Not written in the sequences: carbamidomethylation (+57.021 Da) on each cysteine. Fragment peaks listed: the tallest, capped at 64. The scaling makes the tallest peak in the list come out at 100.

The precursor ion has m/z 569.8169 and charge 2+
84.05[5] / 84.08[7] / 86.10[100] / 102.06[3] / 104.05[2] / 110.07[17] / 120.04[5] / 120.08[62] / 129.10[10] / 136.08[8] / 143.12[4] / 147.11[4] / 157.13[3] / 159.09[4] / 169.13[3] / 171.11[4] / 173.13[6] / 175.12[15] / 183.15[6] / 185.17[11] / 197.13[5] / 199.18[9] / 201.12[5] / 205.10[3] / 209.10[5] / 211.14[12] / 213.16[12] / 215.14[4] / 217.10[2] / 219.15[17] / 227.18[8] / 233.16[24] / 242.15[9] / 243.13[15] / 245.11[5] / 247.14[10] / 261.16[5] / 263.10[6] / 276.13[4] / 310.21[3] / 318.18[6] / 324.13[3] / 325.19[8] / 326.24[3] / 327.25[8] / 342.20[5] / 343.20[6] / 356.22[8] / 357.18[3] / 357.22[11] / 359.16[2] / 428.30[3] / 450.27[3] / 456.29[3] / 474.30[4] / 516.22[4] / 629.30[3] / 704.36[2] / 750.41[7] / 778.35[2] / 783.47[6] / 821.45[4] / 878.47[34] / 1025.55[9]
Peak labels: 175.12 -> y1 +R | 474.30 -> y4 +TVV | 750.41 -> y6 +FE | 821.45 -> y7 +A | 878.47 -> y8 +G | 1025.55 -> y9 +F | 261.16 -> b2 +IF | 318.18 -> b3 +G | 456.29 -> y4-H2O | 233.16 -> a2 | 173.13 -> internal-TV-CO | 201.12 -> internal-TV | 205.10 -> internal-FG | 276.13 -> internal-FGA | 84.05 -> Imm-E-H2O | 86.10 -> Imm-L/I | 102.06 -> Imm-E | 120.08 -> Imm-F
Shortlist: {"IFGAFETVVR": "99%"}
Formula: C54H83N13O14 | Monoisotopic mass: 1137.6182 Da | Share of listed intensity explained: 51% | Cleavages seen: 6 of 9 | Source protein: TonB family protein (MXAN_0856, Q1DE06)

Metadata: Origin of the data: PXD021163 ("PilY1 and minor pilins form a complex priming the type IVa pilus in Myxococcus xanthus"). Species of origin: Myxococcus xanthus DK 1622. Recorded for this sample: strain: DK1622 derivative. Peptides were produced with trypsin as the protease. The instrument in this experiment was Q Exactive.